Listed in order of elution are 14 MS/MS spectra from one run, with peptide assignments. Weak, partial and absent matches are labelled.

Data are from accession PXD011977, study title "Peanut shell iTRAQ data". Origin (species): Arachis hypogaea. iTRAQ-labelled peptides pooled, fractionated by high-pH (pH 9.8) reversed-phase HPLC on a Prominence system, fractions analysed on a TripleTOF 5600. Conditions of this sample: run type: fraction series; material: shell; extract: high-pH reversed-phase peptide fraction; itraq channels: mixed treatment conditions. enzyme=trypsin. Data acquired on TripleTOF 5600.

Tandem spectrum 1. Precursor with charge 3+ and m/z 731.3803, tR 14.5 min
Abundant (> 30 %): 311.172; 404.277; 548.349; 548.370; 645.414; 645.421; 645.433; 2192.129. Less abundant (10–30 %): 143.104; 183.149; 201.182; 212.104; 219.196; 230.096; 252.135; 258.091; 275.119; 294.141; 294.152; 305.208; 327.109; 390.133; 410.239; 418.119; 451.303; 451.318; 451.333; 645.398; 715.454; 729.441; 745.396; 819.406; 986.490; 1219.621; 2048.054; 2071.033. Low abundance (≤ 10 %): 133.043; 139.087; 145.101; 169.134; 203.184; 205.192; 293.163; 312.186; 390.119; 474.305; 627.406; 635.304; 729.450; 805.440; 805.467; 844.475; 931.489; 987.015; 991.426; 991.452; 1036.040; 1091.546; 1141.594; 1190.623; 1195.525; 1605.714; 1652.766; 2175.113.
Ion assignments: 1219.621 (b8), 715.454 (y7), 844.475 (y8), 474.305 (y4)
Putative peptide: [+304.2054]-LRGENESEEEGAIVTVR, 50%

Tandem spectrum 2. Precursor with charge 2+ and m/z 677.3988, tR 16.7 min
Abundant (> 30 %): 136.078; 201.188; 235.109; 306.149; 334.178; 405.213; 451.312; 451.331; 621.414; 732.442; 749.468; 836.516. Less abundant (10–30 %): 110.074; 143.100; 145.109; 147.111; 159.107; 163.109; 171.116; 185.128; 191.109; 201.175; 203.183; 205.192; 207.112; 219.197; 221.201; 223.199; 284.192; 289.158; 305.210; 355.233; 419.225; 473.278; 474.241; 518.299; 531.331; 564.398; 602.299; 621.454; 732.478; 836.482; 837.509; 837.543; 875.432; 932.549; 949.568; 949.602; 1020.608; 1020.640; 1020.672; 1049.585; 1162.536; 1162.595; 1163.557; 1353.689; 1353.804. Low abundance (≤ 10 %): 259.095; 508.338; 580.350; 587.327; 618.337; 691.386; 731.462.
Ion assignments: 136.078 (Imm-Y), 836.516 (y5), 621.414 (y3), 451.312 (y1), 334.178 (b3), 405.213 (b4), 235.109 (internal AY), 949.602 (y6), 207.112 (internal AY-CO), 518.299 (b5), 564.398 (y2), 1353.804 (parent), 171.116 (b2), 1020.640 (y7), 185.128 (internal AL), 587.327 (b6-H2O)
Putative peptide: VAYALSQGLK[+304.2054], 99%
Precursor mass error: -10.3 ppm | Backbone bonds with an ion: 7 of 9 | Residues the ladder does not order: V1-A2, S6-Q7

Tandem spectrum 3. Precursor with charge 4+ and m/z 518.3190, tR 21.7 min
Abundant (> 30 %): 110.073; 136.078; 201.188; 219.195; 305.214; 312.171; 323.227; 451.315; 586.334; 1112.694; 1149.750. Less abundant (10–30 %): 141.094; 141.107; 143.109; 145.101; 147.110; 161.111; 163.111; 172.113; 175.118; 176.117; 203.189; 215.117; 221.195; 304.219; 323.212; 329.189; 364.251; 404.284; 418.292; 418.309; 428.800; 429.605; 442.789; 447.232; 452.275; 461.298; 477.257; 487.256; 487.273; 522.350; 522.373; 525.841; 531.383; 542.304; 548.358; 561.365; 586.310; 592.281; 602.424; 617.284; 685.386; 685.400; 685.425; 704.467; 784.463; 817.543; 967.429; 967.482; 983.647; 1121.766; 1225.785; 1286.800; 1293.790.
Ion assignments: 451.315 (y1), 136.078 (Imm-Y), 305.214 (whole tag), 1112.694 (b4), 522.350 (y2), 442.789 (b2 2+), 452.275 (b1), 1225.785 (b5), 983.647 (b3)
Putative peptide: [+304.2054]-FK[+304.2054]VEISYAAK[+304.2054] at M+2, 99%
Backbone bonds with an ion: 7 of 9 | Residues the ladder does not order: S6-A8

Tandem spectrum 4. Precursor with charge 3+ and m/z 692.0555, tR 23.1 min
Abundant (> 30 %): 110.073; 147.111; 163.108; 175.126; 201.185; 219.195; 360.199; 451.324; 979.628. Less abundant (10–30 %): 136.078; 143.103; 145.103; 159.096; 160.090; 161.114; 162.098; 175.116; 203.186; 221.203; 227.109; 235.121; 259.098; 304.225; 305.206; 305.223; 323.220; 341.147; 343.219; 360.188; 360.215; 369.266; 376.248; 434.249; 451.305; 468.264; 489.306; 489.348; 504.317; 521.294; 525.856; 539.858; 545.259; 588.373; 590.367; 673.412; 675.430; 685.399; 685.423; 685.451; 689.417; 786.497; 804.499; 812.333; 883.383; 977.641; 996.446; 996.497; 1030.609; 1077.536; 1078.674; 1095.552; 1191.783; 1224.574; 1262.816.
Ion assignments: 979.628 (b3), 360.199 (y3), 136.078 (Imm-Y), 369.266 (b1 2+), 175.116 (y1), 883.383 (y8), 1224.574 (y11), 539.858 (b4 2+), 1095.552 (y10), 675.430 (b7 2+), 812.333 (y7), 1077.536 (y10-H2O), 1191.783 (b5), 1262.816 (b6)
Putative peptide: [+304.2054]-K[+304.2054]LEVIASYSN[+0.9840]GQR, 95%
Precursor mass error: -11.2 ppm | Backbone bonds with an ion: 9 of 12 | Residues the ladder does not order: Y8-N10, G11-Q12

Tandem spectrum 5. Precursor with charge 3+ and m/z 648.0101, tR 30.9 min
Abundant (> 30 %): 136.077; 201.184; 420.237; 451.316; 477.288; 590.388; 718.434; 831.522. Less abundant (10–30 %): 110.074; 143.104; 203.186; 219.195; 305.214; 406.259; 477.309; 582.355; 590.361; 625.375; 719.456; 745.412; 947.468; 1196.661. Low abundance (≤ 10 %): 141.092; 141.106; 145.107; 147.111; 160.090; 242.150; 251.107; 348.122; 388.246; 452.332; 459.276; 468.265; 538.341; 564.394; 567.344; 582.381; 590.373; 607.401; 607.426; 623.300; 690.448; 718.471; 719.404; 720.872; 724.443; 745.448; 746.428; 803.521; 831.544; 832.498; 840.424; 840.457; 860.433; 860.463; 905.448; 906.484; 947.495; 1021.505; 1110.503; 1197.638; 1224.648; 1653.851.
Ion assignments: 718.434 (b4), 451.316 (y1), 136.077 (Imm-Y), 477.288 (b2), 831.522 (b5), 590.388 (b3), 582.355 (y2), 406.259 (b1), 947.468 (y5), 745.412 (y3), 305.214 (whole tag), 1196.661 (b8), 860.463 (y4), 242.150 (internal IQ), 803.521 (a5)
Putative peptide: [+304.2054]-TAIQIYSDYMK[+304.2054] at M+1, 85%
Backbone bonds with an ion: 10 of 10 | Residues the ladder does not order: none

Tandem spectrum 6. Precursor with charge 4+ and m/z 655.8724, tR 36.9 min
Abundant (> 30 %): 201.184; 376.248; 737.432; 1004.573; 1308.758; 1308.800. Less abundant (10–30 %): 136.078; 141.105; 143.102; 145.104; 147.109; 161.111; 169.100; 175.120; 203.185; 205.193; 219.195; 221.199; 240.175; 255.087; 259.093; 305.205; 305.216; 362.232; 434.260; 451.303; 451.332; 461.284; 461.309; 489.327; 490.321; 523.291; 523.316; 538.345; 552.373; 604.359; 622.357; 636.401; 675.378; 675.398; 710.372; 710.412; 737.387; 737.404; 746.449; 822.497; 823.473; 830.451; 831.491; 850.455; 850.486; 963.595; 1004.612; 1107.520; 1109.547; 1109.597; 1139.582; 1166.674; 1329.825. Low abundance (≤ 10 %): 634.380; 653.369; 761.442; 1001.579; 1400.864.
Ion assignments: none made
Putative peptide: unidentified

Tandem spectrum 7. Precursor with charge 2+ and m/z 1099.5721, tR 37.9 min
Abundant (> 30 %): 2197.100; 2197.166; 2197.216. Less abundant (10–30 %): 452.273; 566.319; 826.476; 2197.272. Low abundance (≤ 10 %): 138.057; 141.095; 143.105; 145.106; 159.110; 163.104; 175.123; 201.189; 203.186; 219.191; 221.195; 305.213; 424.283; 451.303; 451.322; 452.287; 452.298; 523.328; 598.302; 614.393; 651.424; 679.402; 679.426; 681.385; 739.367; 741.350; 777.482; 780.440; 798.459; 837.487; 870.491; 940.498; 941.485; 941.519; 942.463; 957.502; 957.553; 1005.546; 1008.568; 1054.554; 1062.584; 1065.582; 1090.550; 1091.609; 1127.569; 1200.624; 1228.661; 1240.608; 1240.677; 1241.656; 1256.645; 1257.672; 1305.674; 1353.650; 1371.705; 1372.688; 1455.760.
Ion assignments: 566.319 (b2), 826.476 (b4), 941.519 (b5), 679.402 (b3), 941.485 (y5-NH3), 451.322 (y1), 1257.672 (y8), 1127.569 (b7), 452.287 (b1), 305.213 (whole tag), 614.393 (y2), 1372.688 (y9), 651.424 (a3), 424.283 (a1), 1054.554 (y6-NH3), 1200.624 (y7), 940.498 (y5-H2O), 1455.760 (b10)
Putative peptide: [+304.2054]-FNLFDGEISQQ[+0.9840]YK[+304.2054], 70%; [+304.2054]-FNLFDGEISQ[+0.9840]QYK[+304.2054], 10%; [+304.2054]-FNLFDGEISQQYK[+304.2054] at M+1, 10%

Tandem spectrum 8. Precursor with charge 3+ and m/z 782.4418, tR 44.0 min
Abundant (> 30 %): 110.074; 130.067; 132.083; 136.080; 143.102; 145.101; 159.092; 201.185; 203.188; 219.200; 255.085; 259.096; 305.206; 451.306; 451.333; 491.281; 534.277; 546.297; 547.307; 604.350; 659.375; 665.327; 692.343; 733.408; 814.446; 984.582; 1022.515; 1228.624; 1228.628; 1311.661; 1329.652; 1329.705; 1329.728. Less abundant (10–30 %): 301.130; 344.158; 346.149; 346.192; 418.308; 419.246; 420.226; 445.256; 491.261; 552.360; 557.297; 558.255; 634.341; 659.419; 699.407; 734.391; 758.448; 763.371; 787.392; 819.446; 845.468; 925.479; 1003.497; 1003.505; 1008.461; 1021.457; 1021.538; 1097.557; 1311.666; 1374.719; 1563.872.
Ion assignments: 814.446 (y4), 604.350 (b3), 984.582 (y6), 733.408 (b4), 491.281 (b2), 1003.497 (b7-H2O), 552.360 (y2)
Putative peptide: [+304.2054]-EGLESSNLILGIDFTK[+304.2054] at M+1, 30%

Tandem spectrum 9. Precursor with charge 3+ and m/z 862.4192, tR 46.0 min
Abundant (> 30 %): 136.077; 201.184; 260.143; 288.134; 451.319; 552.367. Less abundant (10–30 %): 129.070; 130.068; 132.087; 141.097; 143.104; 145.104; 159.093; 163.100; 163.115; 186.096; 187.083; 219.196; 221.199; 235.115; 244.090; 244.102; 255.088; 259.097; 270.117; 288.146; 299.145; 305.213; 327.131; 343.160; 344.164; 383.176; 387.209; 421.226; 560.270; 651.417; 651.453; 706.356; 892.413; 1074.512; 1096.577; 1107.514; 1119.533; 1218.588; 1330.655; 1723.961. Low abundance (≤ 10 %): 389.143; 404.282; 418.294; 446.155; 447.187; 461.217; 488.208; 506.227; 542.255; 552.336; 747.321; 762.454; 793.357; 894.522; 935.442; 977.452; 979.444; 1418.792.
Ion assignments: 136.077 (Imm-Y), 552.367 (y2), 451.319 (y1), 288.134 (b2), 260.143 (a2), 159.093 (Imm-W), 305.213 (whole tag), 1096.577 (y7), 343.160 (internal VQD), 387.209 (b3), 892.413 (b7), 1074.512 (b9-H2O), 1330.655 (y9), 446.155 (internal SDNE), 979.444 (b8), 793.357 (b6), 506.227 (internal VQDY), 762.454 (y4-H2O), 894.522 (y5)
Putative peptide: TWVQDYVSLYYASDNEVTK[+304.2054], 99%
Precursor mass error: -10.9 ppm | Backbone bonds with an ion: 10 of 18 | Residues the ladder does not order: T1-W2, Q4-Y6, L9-Y10, Y11-A12, S13-D14, N15-V17

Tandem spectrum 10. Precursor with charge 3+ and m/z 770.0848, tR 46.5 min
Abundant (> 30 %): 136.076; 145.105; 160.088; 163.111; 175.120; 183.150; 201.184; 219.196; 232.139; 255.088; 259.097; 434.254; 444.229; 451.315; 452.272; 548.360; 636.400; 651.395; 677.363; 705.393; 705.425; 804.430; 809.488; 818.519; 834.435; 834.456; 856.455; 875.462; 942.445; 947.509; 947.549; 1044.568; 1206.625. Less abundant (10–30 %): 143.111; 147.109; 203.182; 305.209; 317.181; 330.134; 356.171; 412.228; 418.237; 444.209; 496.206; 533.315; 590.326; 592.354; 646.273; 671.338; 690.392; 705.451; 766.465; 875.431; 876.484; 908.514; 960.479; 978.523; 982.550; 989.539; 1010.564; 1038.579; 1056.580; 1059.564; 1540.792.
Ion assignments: 947.549 (b6), 804.430 (y7), 136.076 (Imm-Y), 834.456 (b5), 875.462 (y8), 175.120 (y1), 1044.568 (b7), 434.254 (b1), 533.315 (b2)
Putative peptide: [+304.2054]-EVTAELPIYLANSLN[+0.9840]SLR, 50%; [+304.2054]-EVTAELPIYLAN[+0.9840]SLNSLR, 5%
The doubt is over which residue is modified.

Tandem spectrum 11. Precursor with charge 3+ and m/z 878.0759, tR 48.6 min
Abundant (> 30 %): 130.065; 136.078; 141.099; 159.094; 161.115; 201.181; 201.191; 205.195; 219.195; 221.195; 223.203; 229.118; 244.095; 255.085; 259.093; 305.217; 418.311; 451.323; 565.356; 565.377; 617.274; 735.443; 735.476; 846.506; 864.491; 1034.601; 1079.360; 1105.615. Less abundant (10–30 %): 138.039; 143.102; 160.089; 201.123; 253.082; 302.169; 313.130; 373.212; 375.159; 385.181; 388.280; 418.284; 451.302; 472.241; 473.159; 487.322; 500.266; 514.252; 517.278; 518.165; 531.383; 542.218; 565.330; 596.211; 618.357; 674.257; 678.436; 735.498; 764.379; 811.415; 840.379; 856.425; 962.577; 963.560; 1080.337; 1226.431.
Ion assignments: 451.323 (y1), 565.356 (y2), 159.094 (Imm-W), 244.095 (b2), 846.506 (y5-H2O), 1079.360 (b10), 1034.601 (y7), 735.476 (y4), 1226.431 (b11), 678.436 (y3), 302.169 (internal STI), 518.165 (b5), 963.560 (y6)
Putative peptide: DQGGC[+57.0215]GSC[+57.0215]WAFSTIAAVEGINK[+304.2054], 90%
Precursor mass error: -11.6 ppm | Backbone bonds with an ion: 10 of 21 | Residues the ladder does not order: D1-Q2, G3-C5, G6-A10, S12-A15, V17-E18

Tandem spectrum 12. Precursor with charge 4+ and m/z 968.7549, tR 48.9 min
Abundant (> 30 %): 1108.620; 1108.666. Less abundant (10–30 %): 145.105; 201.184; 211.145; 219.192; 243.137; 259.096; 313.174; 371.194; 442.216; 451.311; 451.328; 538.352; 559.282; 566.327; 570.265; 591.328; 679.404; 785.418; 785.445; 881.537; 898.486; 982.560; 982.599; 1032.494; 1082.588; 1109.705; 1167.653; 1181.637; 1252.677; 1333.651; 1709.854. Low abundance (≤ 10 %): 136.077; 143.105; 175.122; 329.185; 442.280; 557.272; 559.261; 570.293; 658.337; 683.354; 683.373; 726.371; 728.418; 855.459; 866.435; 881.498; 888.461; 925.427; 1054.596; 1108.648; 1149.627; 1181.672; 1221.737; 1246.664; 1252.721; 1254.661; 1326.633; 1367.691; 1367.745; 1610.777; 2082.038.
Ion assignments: 785.418 (y8), 1252.677 (b10), 1082.588 (b8), 371.194 (internal VAEA), 1709.854 (b15), 591.328 (b9 2+), 1181.672 (b9), 1221.737 (y12), 442.280 (b1), 881.498 (y9-NH3), 2082.038 (b19), 1054.596 (a8), 1610.777 (b14), 728.418 (y7), 855.459 (b6), 175.122 (y1), 1108.648 (y11), 1367.745 (b11)
Putative peptide: [+304.2054]-HAGDLGNIVAN[+0.9840]ADGVAEATIVDNQIPLIGPNSVVGR, 50%; [+304.2054]-HAGDLGNIVANADGVAEATIVDN[+0.9840]QIPLIGPNSVVGR, 15%; [+304.2054]-HAGDLGNIVANADGVAEATIVDNQIPLIGPNSVVGR at M+1, 10%

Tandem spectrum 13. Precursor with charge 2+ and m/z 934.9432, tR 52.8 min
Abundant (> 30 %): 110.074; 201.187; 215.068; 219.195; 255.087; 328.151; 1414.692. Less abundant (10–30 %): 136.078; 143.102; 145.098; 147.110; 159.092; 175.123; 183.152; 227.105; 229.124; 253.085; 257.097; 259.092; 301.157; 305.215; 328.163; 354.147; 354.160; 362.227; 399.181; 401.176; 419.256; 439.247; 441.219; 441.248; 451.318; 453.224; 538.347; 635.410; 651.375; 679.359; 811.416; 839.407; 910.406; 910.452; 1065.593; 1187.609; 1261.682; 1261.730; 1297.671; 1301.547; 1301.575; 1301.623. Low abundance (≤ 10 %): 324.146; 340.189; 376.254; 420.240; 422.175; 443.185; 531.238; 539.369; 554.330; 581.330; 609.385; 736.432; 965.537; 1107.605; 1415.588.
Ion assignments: 110.074 (Imm-H), 159.092 (Imm-W), 305.215 (whole tag), 679.359 (b4), 136.078 (Imm-Y), 419.256 (b2), 651.375 (a4), 362.227 (b1), 1301.575 (b9), 910.452 (b6), 839.407 (b5)
Putative peptide: [+304.2054]-GGPYC[+57.0215]AFEDLHWL, 60%

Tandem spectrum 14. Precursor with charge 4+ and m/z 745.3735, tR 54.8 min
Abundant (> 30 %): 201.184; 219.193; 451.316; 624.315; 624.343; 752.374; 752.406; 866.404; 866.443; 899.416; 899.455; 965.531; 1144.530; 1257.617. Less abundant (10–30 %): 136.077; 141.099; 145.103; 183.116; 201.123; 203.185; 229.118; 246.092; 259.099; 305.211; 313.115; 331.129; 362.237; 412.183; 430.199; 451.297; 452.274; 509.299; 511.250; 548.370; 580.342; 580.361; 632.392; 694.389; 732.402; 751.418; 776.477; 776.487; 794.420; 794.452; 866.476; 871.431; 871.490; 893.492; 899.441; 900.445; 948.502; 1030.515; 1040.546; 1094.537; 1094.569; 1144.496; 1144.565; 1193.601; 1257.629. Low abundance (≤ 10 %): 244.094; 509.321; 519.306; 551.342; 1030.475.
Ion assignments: 752.374 (b4), 866.443 (y5), 899.455 (b5), 451.316 (y1), 1144.530 (b7), 965.531 (y6), 305.211 (whole tag), 751.418 (y4), 509.299 (b2), 362.237 (b1), 1030.515 (b6), 1094.569 (y7), 948.502 (y6-NH3), 580.361 (y2), 1257.629 (b8), 1040.546 (y16 2+)
Putative peptide: [+304.2054]-GFDQFMNLVVDNTVEVN[+0.9840]GNEK[+304.2054], 75%; [+304.2054]-GFDQFMNLVVDNTVEVNGN[+0.9840]EK[+304.2054], 25%
The doubt is over which residue is modified.